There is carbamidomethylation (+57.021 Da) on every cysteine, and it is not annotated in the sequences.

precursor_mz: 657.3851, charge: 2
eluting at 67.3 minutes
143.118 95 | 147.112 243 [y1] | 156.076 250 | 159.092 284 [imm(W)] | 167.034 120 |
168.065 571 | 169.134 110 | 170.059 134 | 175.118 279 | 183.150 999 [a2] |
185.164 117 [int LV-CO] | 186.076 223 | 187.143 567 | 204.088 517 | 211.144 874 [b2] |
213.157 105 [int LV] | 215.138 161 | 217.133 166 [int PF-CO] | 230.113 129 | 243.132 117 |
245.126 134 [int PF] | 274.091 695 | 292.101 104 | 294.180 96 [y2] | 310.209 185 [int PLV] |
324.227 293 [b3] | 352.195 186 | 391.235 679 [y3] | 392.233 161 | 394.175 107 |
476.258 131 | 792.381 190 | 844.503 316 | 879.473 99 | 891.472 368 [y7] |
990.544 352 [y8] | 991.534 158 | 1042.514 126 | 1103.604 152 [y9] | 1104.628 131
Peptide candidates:
  LPLVVNTWPFK (almost certain, 99%)
Molecular formula: C66H100N14O14
Calculated monoisotopic mass: 1312.7543 Da
Mass error: +1.0 ppm
Share of listed intensity explained: 47%
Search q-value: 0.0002
Neutral mass: 1312.756 Da
Cleavage: one end was not made by the enzyme
Residues the ladder does not order: L1-P2, V5-W8

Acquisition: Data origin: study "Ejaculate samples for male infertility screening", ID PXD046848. Sample origin: Homo sapiens. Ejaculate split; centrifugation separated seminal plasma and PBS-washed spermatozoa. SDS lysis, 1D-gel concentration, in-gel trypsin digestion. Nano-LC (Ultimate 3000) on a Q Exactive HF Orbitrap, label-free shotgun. The sample: material: seminal plasma; clinical group: healthy normozoospermic fertile. Digestion protease: trypsin. Mass spectrometer: Q Exactive HF.